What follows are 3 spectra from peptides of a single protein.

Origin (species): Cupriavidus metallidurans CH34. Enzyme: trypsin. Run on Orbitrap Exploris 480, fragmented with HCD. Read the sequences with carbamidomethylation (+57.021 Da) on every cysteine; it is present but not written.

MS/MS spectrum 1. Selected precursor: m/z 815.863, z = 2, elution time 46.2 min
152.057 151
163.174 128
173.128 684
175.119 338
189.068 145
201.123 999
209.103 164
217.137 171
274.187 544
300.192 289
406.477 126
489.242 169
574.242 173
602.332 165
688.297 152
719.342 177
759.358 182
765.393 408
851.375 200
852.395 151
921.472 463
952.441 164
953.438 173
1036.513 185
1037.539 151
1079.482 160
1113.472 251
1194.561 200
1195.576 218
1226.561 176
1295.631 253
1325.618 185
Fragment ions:
y(1) 175.119
y(4) 489.242
y(5) 602.332
y(6) 765.393
y(8) 921.472
y(9) 1036.513
y(11) 1194.561
y(12) 1295.631
b(2) 189.068
Putative IDs:
1. MGM[Oxidation]TGTDGVYIQGER, good
2. M[Oxidation]GMTGTDGVYIQGER, speculative
Same sequence; the site is what is uncertain.

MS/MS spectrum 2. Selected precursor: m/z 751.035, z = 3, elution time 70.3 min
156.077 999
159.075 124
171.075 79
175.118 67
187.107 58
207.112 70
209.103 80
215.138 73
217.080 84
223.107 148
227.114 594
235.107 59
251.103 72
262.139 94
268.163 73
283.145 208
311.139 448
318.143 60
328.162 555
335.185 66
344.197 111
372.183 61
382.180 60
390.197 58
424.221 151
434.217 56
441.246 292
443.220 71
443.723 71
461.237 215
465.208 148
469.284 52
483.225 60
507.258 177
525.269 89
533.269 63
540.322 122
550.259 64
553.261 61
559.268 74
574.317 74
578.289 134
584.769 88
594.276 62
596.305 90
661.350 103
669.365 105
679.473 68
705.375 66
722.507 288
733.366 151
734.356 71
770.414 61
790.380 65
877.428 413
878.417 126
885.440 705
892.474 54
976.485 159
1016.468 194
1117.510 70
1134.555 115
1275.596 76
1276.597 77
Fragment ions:
y(2) 262.139
y(3) 390.197
y(4) 461.237
y(5) 574.317
y(6) 661.350
y(7) 790.380
y(8) 877.428
y(9) 976.485
y(11) 1134.555
b(4) 469.284
b(5) 540.322
b(6) 669.365
b(6)(2+) 335.185
b(7) 770.414
b(8) 885.440
b(8)(2+) 443.220
b(9) 1016.468
b(10) 1117.510
b(10)(2+) 559.268
b(12) 1275.596
y(3)-H2O 372.183
b(8)-H2O(2+) 434.217
b(10)-H2O(2+) 550.259
b(11)-NH3(2+) 594.276
b(8)(2+) iso1 443.723
b(12) iso1 1276.597
Putative IDs:
1. RIQAAETDMTSAVSESIAQDK, firm

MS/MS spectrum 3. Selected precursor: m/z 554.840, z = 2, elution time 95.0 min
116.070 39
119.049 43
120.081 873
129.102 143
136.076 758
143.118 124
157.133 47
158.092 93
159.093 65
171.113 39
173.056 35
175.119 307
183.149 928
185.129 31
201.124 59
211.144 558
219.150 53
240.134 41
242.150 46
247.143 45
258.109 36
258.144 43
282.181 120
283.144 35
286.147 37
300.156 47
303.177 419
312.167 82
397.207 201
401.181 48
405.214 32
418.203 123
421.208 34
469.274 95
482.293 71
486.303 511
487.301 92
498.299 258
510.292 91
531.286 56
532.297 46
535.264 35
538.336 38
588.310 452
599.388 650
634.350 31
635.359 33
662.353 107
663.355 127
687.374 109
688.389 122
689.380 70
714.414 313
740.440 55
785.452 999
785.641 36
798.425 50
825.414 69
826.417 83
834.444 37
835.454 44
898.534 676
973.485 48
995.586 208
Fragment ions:
y(1) 175.119
y(4) 486.303
y(5) 599.388
y(6) 714.414
y(7) 785.452
y(8) 898.534
y(9) 995.586
y(9)(2+) 498.299
b(2) 211.144
b(5) 510.292
y(1)-NH3 158.092
y(4)-NH3 469.274
a(2) 183.149
int LA-CO 157.133
int LA 185.129
int PLA 282.181
int LAD 300.156
int PLAD 397.207
Putative IDs:
1. IPLADIPLTR, firm
Probable co-eluting peptide: KEGALYYFVGIDGAR (3+), giving b(2) 258.144, y(3) 303.177, y(4) 418.203, y(5) 531.286, y(6) 588.310, b(6) 662.353, y(7) 687.374, b(7) 825.414, y(8) 834.444

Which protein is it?
Cyanophycin synthetase (cphA1, Q1LQI7).

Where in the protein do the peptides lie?
RIQAAETDMTSAVSESIAQDK (185-205), MGMTGTDGVYIQGER (499-513), IPLADIPLTR (659-668).

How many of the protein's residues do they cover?
Coverage = 46/856 residues = 5%.